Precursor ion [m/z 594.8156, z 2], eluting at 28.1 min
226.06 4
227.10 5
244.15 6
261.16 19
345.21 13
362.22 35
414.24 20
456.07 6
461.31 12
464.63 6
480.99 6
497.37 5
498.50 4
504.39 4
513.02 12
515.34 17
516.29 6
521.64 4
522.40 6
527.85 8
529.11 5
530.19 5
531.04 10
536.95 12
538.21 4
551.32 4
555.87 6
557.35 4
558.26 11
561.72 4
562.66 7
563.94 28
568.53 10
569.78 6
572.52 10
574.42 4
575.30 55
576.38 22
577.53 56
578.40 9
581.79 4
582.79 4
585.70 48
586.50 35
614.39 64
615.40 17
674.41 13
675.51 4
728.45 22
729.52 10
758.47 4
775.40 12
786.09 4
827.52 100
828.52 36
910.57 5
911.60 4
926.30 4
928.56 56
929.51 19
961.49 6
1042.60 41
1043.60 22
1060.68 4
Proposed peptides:
- KVDATVNVTNQ (almost certain, 99%)
Modified residues: none; Molecular formula: C49H85N15O19; Mass error: +1.7 ppm; Matched intensity: 68%; Cleavages seen: 9 of 10; Protein match: NfeD family protein (BN1095_630003, A0A031WG05); Position in protein: 138-148; Protein's organism: Clostridioides difficile; Observed mass: 1187.617 Da
Peak identities:
226.06 4 n/a
227.10 5 n/a
244.15 6 y2-NH3
261.16 19 y2
345.21 13 y3-NH3
362.22 35 y3
414.24 20 b4
456.07 6 n/a
461.31 12 y4
464.63 6 n/a
480.99 6 n/a
497.37 5 b5-H2O
498.50 4 n/a
504.39 4 n/a
513.02 12 n/a
515.34 17 b5
516.29 6 b5+i
521.64 4 n/a
522.40 6 n/a
527.85 8 n/a
529.11 5 n/a
530.19 5 n/a
531.04 10 n/a
536.95 12 n/a
538.21 4 n/a
551.32 4 n/a
555.87 6 n/a
557.35 4 y5-H2O
558.26 11 y5-NH3
561.72 4 n/a
562.66 7 n/a
563.94 28 n/a
568.53 10 n/a
569.78 6 n/a
572.52 10 n/a
574.42 4 n/a
575.30 55 y5
576.38 22 y5+i
577.53 56 n/a
578.40 9 n/a
581.79 4 n/a
582.79 4 n/a
585.70 48 precursor-H2O^2
586.50 35 n/a
614.39 64 b6
615.40 17 b6+i
674.41 13 y6
675.51 4 y6+i
728.45 22 b7
729.52 10 b7+i
758.47 4 y7-NH3
775.40 12 y7
786.09 4 n/a
827.52 100 b8
828.52 36 b8+i
910.57 5 b9-H2O
911.60 4 n/a
926.30 4 n/a
928.56 56 b9
929.51 19 b9+i
961.49 6 y9
1042.60 41 b10
1043.60 22 n/a
1060.68 4 y10

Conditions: Organism(s): Clostridioides difficile 050-P50-2011. Sample conditions: material: cells (cytoplasmic proteome); genotype: wild type; treatment: high iron; dose: 15 µM iron; time: exponential growth phase; medium: Clostridium difficile minimal medium (CDMM). The peptides result from digestion with trypsin. The spectra come from LTQ Orbitrap Elite, and fragmentation was by CID. Fragment tolerance: 0.5 m/z.